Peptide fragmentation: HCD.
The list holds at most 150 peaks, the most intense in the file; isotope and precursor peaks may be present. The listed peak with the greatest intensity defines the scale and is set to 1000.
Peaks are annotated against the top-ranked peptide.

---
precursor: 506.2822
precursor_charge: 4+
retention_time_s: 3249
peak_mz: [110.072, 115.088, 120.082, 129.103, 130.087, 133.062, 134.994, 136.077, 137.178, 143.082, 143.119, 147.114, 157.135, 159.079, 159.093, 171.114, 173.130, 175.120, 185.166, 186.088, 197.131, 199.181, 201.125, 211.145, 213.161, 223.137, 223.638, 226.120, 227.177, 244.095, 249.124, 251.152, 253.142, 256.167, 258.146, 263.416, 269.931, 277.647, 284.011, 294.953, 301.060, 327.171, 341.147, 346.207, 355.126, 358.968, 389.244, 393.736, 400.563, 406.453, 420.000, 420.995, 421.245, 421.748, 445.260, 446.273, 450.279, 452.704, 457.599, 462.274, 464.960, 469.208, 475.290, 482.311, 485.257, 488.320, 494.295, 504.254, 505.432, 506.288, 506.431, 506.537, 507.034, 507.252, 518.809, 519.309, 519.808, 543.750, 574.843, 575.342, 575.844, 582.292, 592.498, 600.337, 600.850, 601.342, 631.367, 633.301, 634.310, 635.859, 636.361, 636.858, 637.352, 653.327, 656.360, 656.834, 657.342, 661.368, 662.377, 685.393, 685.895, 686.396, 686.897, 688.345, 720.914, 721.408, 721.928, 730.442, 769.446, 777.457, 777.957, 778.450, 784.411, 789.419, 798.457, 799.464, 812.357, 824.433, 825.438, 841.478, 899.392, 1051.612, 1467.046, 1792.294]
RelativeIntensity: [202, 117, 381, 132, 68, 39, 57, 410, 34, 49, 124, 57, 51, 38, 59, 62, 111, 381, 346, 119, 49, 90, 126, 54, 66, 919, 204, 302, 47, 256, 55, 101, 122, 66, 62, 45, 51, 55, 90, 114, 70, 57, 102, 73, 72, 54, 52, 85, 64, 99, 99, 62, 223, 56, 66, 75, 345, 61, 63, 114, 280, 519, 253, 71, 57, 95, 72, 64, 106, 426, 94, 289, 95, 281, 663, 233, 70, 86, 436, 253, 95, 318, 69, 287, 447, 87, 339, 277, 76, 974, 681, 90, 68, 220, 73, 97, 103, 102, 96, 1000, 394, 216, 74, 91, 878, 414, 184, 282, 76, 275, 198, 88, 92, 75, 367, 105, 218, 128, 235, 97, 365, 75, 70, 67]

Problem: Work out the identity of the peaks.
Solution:
  175.120 y1 +R
  223.137 y3²⁺ +NR
  393.736 y6²⁺ +IID
  450.279 y7²⁺ +L
  518.809 y8²⁺ +H
  346.207 y8³⁺
  600.337 y9²⁺ +Y
  400.563 y9³⁺
  635.859 y10²⁺ +A
  685.393 y11²⁺ +V
  720.914 y12²⁺ +A
  777.457 y13²⁺ +L
  841.478 y14²⁺ +Q
  421.245 y14⁴⁺
  226.120 b2 +PQ
  341.147 b3 +D
  469.208 b4 +Q
  582.292 b5 +L
  653.327 b6 +A
  789.419 b14²⁺
  769.446 y6-NH3
  143.119 internal-AV-CO
  171.114 internal-AV
  199.181 internal-LI-CO
  227.177 internal-LI
  244.095 internal-QD
  251.152 internal-HL
  485.257 internal-AYHL
  110.072 imm(H)
  136.077 imm(Y)
  223.638 y3²⁺ isotope
  519.309 y8²⁺ isotope
  519.808 y8²⁺ 2nd isotope
  636.361 y10²⁺ isotope
  636.858 y10²⁺ 2nd isotope
  685.895 y11²⁺ isotope
  686.396 y11²⁺ 2nd isotope
  686.897 y11²⁺ 3rd isotope
  777.957 y13²⁺ isotope

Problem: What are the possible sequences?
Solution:
- PQDQLAVAYHLIIDNRR 99%